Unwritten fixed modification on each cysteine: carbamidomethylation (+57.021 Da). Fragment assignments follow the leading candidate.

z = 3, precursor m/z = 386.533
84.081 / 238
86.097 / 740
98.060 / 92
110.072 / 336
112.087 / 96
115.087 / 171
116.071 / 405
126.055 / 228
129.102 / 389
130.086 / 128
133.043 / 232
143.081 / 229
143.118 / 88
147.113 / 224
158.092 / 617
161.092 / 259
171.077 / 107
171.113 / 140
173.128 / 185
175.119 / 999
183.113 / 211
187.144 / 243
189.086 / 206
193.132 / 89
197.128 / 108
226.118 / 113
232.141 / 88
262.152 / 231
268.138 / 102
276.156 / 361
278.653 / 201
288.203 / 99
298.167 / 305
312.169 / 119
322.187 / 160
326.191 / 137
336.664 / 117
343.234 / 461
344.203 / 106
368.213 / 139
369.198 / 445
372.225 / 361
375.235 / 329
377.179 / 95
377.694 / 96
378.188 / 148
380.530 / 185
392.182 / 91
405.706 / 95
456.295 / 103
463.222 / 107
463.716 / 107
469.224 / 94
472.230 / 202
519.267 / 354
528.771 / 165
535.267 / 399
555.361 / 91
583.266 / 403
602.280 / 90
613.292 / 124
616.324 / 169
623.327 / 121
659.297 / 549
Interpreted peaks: {"y_1": 175.119, "y_2": 262.152, "y_3": 375.235, "y_4": 535.267, "y_4^2": 268.138, "y_5^2": 336.664, "y_7^2": 472.230, "y_8^2": 528.771, "b_5": 623.327, "b_5^2": 312.169, "b_6^2": 392.182, "y_1-NH3": 158.092, "y_7-H2O^2": 463.222, "y_7-NH3^2": 463.716, "b_2-H2O": 197.128, "a_2": 187.144, "parent-H2O^3": 380.530, "L/I immonium": 86.097, "H immonium": 110.072, "R-NH3 immonium": 112.087, "C(cam) immonium": 133.043}
Rank 1: TLRDHCLSR
Confidence: 0.99
Modified residues: only the fixed ones
Chemical formula: C46H80N18O15S
Explained intensity: 39%
Bond coverage: 7 of 8
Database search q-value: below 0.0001
Species: Mus musculus
Measured neutral mass: 1156.577 Da
Order taken from the database: R3-D4

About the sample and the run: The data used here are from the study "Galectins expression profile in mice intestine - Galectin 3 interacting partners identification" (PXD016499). The sample was taken from Mus musculus. Experimental condition: strain: C57BL/6; material: jejunum enterocytes. The proteins had been digested by trypsin. Fragmentation technique: HCD.